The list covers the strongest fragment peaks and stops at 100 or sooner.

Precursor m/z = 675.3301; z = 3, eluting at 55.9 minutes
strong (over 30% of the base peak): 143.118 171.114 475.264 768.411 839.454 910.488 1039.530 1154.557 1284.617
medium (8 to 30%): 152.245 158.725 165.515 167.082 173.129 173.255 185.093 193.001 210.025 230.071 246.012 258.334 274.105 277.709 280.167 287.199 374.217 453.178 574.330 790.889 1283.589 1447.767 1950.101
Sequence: GIGDTPSLEDEAAGHVTQAR, 0.99
Mods: none | Explained intensity: 66% | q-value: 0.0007 | Neutral mass: 2022.968 Da
Explained peaks: 143.118 (a2), 167.082 (int. PS-H2O), 171.114 (b2), 185.093 (int. PS), 274.105 (int. GDT), 374.217 (y3), 475.264 (y4), 574.330 (y5), 768.411 (y7), 790.889 (y15^2), 839.454 (y8), 910.488 (y9), 1039.530 (y10), 1154.557 (y11)

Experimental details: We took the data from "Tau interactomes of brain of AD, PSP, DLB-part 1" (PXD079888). The sample was prepared from Homo sapiens. The sample: material: postmortem brain; clinical group: dementia with Lewy bodies; treatment: pull-down with T18 anti-misfolded tau antibody. Proteolysis was carried out with trypsin. How were the spectra acquired? On Q Exactive, using HCD.